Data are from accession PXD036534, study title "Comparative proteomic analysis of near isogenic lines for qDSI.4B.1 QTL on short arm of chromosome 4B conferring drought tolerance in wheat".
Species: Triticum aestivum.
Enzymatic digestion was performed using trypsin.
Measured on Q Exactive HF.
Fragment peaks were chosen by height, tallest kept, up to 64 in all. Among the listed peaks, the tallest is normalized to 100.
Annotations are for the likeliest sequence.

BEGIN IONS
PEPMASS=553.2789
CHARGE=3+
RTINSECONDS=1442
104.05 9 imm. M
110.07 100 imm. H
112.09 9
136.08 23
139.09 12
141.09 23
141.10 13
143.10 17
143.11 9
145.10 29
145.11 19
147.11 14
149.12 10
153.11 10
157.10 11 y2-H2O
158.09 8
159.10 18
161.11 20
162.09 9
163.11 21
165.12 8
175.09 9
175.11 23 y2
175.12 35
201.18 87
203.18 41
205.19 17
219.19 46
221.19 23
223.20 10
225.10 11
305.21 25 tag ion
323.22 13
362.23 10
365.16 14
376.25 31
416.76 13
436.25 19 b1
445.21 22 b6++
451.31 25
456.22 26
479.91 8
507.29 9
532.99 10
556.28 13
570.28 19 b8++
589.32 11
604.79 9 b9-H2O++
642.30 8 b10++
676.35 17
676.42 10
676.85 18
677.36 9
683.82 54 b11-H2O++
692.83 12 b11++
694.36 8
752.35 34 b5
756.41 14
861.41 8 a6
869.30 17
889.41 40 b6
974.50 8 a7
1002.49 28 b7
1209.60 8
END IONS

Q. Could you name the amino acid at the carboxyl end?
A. Glycine [G].

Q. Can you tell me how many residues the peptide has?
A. Length: 14 residues.

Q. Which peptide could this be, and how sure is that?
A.
  (itraq8)-MSGGDHIHSGTVVG | secure

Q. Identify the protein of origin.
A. Ribulose bisphosphate carboxylase large chain (rbcL, P11383), residues 320 to 333 (shared; other genes: 5).

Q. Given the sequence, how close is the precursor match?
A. The theoretical m/z is 553.2805, which gives an error of -2.9 ppm.